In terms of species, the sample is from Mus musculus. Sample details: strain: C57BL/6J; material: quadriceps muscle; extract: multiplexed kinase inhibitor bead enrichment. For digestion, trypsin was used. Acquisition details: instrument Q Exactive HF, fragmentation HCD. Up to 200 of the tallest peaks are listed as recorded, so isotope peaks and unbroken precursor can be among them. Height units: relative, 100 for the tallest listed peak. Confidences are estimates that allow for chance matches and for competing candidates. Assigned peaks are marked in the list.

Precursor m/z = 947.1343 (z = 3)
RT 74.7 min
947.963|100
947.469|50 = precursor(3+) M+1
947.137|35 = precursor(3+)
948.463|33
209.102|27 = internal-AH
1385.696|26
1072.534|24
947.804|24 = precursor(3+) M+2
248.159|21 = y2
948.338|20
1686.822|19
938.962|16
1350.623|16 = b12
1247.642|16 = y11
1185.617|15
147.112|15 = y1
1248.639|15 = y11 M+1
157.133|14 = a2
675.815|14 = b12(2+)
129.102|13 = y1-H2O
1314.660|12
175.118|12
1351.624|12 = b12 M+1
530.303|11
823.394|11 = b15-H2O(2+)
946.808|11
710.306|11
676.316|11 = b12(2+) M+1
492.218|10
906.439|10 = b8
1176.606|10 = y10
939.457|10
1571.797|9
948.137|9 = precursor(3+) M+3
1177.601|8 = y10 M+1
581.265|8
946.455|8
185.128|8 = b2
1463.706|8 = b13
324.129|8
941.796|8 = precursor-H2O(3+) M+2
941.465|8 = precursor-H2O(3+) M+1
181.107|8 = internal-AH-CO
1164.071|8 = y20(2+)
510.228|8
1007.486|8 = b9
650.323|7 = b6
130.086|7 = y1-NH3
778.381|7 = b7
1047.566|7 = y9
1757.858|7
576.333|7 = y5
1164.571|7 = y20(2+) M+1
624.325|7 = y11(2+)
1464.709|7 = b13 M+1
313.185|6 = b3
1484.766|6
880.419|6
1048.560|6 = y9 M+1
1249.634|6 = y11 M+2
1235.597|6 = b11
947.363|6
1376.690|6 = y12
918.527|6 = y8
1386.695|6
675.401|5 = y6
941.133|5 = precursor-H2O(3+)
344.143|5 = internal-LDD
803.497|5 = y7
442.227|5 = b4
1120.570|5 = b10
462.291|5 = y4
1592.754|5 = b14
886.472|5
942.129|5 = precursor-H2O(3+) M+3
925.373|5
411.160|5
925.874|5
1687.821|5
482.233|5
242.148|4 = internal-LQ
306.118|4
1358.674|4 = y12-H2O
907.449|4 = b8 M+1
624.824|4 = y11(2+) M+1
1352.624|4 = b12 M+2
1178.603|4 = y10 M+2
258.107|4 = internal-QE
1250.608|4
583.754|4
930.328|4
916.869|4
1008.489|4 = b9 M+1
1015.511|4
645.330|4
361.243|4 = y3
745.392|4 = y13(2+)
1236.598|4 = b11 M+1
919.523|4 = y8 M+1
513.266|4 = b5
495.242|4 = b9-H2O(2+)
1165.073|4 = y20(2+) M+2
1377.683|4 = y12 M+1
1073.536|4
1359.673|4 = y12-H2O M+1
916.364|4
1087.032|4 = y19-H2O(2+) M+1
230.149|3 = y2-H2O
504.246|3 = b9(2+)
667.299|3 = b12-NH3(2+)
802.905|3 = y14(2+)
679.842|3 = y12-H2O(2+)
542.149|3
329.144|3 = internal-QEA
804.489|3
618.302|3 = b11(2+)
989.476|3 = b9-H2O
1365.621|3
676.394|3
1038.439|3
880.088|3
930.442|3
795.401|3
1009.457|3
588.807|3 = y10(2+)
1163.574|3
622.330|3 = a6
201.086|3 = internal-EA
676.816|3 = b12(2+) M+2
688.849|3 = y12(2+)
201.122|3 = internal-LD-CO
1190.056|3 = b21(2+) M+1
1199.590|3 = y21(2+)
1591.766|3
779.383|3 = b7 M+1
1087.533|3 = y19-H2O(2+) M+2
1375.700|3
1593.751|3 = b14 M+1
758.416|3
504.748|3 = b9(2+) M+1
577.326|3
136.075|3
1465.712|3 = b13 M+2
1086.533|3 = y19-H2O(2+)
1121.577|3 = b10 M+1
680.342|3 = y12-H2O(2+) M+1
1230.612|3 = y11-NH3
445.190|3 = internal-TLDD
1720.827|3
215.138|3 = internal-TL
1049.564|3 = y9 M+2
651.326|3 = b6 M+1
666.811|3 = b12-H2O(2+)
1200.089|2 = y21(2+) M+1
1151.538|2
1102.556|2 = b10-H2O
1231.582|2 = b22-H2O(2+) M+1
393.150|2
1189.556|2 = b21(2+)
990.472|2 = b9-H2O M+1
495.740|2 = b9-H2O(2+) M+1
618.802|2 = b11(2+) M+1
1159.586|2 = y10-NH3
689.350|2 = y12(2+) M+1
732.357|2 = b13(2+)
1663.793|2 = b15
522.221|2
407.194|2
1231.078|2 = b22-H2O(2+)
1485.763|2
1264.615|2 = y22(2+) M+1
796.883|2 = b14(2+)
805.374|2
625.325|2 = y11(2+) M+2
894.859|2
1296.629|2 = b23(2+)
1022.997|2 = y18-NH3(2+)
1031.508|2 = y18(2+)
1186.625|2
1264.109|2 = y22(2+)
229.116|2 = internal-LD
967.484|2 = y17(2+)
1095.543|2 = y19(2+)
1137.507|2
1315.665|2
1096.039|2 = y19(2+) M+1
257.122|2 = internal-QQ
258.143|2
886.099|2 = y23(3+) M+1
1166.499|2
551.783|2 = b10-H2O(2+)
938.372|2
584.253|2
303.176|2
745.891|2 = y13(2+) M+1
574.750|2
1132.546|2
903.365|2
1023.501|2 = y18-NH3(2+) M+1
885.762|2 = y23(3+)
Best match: ALQEAHQQTLDDLQ(+0.98)AEEDKVNTLTK, 98%
Modified residues: deamidation on Q14
Calculated mass: 2838.3883 Da
Precursor mass error: -2.5 ppm
Share of listed intensity explained: 57%
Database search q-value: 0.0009
Neutral mass: 2838.381 Da
Order not fixed by the main ion series: A1-L2